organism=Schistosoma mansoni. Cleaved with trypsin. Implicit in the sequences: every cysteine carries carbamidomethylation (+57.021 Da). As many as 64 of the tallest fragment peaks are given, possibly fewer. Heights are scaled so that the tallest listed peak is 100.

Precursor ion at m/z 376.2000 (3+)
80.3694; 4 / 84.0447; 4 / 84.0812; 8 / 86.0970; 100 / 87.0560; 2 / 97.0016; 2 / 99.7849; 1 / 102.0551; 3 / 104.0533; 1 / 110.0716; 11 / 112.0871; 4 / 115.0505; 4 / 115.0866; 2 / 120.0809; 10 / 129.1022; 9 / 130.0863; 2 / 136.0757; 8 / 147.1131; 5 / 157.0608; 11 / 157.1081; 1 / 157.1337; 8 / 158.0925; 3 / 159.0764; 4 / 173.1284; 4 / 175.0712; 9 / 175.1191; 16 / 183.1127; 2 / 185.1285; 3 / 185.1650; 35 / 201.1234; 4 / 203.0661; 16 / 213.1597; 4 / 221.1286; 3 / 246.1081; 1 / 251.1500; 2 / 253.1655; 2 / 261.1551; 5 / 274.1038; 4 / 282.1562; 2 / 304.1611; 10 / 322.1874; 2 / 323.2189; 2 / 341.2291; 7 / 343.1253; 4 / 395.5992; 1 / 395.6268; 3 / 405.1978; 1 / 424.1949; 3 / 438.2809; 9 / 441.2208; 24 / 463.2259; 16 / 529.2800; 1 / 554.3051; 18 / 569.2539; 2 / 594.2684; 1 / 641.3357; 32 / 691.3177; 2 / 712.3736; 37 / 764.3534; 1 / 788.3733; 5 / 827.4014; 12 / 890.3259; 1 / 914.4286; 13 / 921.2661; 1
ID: VISDASLHER
ID confidence: 99%
PTMs: none | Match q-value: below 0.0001 | From protein: Mannosyl-oligosaccharide glucosidase (A0A3Q0KDF2) | Location: 113-122 | Organism: Schistosoma mansoni | Measured neutral mass: 1125.578 Da | Residues whose order the peaks leave open: V1-I2
Fragment annotation: 175.12 is y1, 304.16 is y2, 441.22 is y3, 554.31 is y4, 641.34 is y5, 712.37 is y6, 827.40 is y7, 914.43 is y8, 213.16 is b2, 157.11 is y1-H2O, 158.09 is y1-NH3, 424.19 is y3-NH3, 405.20 is y7-H2O++, 185.17 is a2, 159.08 is int AS, 173.13 is int IS-CO, 175.07 is int SD-CO, 183.11 is int IS-H2O, 201.12 is int IS, 203.07 is int SD, 251.15 is int LH, 274.10 is int SDA, 84.04 is immonium E-H2O, 86.10 is immonium L/I, 102.06 is immonium E, 110.07 is immonium H, 112.09 is immonium R-NH3
Another precursor seems to contribute: ALRPPMSNSR/3 at m/z 376.87, with 185.13 is b2, 341.23 is b3, 438.28 is b4, 463.23 is y4, 594.27 is y5, 691.32 is y6, 788.37 is y7